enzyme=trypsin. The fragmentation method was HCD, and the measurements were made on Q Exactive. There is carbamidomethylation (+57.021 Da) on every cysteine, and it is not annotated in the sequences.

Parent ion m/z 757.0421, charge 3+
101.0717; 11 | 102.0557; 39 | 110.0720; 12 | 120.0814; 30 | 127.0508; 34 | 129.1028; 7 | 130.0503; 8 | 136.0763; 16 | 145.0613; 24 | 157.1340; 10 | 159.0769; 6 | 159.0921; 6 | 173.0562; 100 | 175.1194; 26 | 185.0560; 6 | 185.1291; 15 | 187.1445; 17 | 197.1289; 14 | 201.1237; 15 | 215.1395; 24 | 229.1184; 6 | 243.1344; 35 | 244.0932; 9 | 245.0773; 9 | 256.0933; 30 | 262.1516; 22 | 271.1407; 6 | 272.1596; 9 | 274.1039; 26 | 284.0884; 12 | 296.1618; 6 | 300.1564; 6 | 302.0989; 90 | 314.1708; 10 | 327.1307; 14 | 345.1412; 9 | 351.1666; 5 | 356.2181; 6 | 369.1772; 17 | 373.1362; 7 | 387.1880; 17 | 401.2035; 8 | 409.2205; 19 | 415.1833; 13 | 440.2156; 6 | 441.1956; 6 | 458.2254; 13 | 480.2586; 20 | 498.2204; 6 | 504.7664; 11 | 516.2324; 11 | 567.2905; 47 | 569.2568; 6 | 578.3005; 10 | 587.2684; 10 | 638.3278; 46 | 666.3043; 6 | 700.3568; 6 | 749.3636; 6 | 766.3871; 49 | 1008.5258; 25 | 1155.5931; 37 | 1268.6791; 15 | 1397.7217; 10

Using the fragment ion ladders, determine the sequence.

Charge 3+ and m/z 757.0421 put the neutral mass of the precursor at 2268.104 Da.

y series (read from the C-terminus; start 19.018, water plus a proton):
y1 175.1194: +156.1016 = R
y2 262.1516: +87.0322 = S
y3 409.2205: +147.0689 = F
y4 480.2586: +71.0381 = A
y5 567.2905: +87.0319 = S
y6 638.3278: +71.0373 = A
y7 766.3871: +128.0593 = Q
y? 1008.5258: +242.1387 = a gap, perhaps E + L/I, or K + N
y? 1155.5931: +147.0673 = F
y? 1268.6791: +113.0860 = L/I
y? 1397.7217: +129.0426 = E
Gap between the last y ion and the whole peptide (MH+): 871.39 = a stretch that the mass alone does not identify

b series, N-terminal end first, starting from the mass of a proton (1.007):
b2 173.0562: +172.0489 = a gap, perhaps D + G
b3 302.0989: +129.0427 = E
b4 415.1833: +113.0844 = L/I

b 415.1833 plus y 1397.7217 differs from the neutral mass plus two protons by 457.21 = a stretch that the mass alone does not identify

These steps get as far as [172.0489 Da]EL[457.21 Da]ELF[242.1387 Da]QASAFSR, leaving the gaps open. Any L could be I.

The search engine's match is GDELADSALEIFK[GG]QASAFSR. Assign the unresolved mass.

172.0489 Da is GD, whose residues add up to 172.048.
457.21 Da is ADSAL, whose residues add up to 457.217.
242.1387 Da is K[GG], whose residues add up to 242.138.
Its calculated mass is 2268.102 Da, and the precursor gives 2268.104.

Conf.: firm
Peak identities: 101.0717 [imm. Q] | 102.0557 [imm. E] | 120.0814 [imm. F] | 145.0613 [a2] | 157.1340 [internal LA-CO] | 159.0769 [internal SA] | 173.0562 [b2] | 175.1194 [y1] | 185.1291 [internal LA] | 215.1395 [internal EL-CO] | 243.1344 [internal EL] | 245.0773 [internal DE] | 262.1516 [y2] | 272.1596 [internal SAL] | 274.1039 [a3] | 284.0884 [b3-H2O] | 296.1618 [internal ELA-H2O] | 300.1564 [internal LAD] | 302.0989 [b3] | 314.1708 [internal ELA] | 345.1412 [internal ADSA] | 356.2181 [internal LEI] | 387.1880 [a4] | 401.2035 [internal SALE] | 409.2205 [y3] | 415.1833 [b4] | 480.2586 [y4] | 504.7664 [y8++] | 567.2905 [y5] | 578.3005 [y9++] | 638.3278 [y6] | 749.3636 [y7-NH3] | 766.3871 [y7] | 1008.5258 [y8] | 1155.5931 [y9] | 1268.6791 [y10] | 1397.7217 [y11]